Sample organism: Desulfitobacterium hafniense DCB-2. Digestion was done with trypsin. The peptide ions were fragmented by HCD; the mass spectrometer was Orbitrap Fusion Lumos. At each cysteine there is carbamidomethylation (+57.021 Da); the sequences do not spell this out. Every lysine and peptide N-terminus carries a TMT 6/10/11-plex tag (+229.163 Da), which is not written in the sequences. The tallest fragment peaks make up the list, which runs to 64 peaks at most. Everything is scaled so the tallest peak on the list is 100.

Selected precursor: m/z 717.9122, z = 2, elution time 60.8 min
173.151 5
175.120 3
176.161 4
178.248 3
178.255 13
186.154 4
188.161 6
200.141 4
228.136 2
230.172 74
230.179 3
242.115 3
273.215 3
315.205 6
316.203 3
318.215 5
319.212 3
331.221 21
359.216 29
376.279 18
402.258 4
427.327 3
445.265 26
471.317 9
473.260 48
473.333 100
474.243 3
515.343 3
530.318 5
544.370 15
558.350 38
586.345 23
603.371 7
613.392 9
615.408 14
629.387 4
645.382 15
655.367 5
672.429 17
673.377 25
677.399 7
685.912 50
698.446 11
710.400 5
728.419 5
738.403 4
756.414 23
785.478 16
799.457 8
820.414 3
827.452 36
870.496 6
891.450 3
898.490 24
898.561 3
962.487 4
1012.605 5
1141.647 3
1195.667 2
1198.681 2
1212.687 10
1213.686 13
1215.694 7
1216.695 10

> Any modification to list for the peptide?
Yes, oxidation on M5.

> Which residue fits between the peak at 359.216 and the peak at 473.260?
They sit 114.044 apart, and that matches asparagine (N) (residue mass 114.043).

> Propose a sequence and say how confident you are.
{"ENISM(+15.99)AAPK": "99%"}

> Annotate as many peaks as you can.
{"y1": 376.279, "y2": 473.333, "y3": 544.370, "y4": 615.408, "b1": 359.216, "b2": 473.260, "b3": 586.345, "b4": 673.377, "b5": 820.414, "b6": 891.450, "b7": 962.487, "y5-64": 698.446, "y6-64": 785.478, "y7-64": 898.561, "y8-64": 1012.605, "b4-18": 655.367, "b5-64": 756.414, "b6-64": 827.452, "b7-64": 898.490, "a1": 331.221, "a2": 445.265, "a3": 558.350, "a4": 645.382, "prec-64(2+)": 685.912, "internal NI-28": 200.141, "internal NI": 228.136, "intact tag": 230.172}

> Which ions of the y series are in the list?
y1, y2, y3 and y4.

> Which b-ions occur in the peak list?
b1, b2, b3, b4, b5, b6 and b7.

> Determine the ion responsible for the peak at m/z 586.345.
The ion at m/z 586.345 is b3, corresponding to the first 3 residues (ENI), charge 1+.

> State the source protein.
DUF4349 domain-containing protein (Dhaf_2837, B8FXE2), residues 139 to 147.